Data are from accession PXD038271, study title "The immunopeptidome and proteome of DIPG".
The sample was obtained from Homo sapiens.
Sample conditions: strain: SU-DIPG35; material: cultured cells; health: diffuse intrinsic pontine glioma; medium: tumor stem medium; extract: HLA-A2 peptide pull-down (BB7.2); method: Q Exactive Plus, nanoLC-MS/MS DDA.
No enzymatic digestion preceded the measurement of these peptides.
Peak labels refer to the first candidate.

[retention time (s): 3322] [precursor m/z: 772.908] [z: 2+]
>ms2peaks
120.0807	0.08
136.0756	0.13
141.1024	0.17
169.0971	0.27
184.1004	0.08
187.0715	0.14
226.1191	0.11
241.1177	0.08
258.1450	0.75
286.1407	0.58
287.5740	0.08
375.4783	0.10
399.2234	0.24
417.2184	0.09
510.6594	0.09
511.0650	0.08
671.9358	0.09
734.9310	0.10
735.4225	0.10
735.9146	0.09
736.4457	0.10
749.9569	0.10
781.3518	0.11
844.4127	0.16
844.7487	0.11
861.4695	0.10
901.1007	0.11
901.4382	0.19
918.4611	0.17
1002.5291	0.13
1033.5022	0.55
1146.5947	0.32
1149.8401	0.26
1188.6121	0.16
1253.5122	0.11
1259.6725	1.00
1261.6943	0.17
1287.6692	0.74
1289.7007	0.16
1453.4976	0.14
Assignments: y3 +PAA at 258.1450 | y9 at 1033.5022 | y10 +I at 1146.5947 | y11 +L at 1259.6725 | b2 +DA at 187.0715 | b3 +V at 286.1407 | b4 +L at 399.2234 | b8 at 918.4611 | b10 +RN at 1188.6121 | b11 +V at 1287.6692 | b8-17 at 901.4382 | internal-PA-28 at 141.1024 | internal-PA at 169.0971 | imm(Y) at 136.0756
Peptide: DAVLIDYQRNVPAA (confidence 0.99)
Theoretical neutral mass: 1543.7995 Da; Intensity explained: 65%; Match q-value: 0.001; From protein: Exportin-1 (XPO1, O14980); Location: 782-795; Taxon: Homo sapiens; Measured neutral mass: 1543.801 Da; Stretches of unproven order: D1-A2, D6-Q8, R9-N10, P12-A14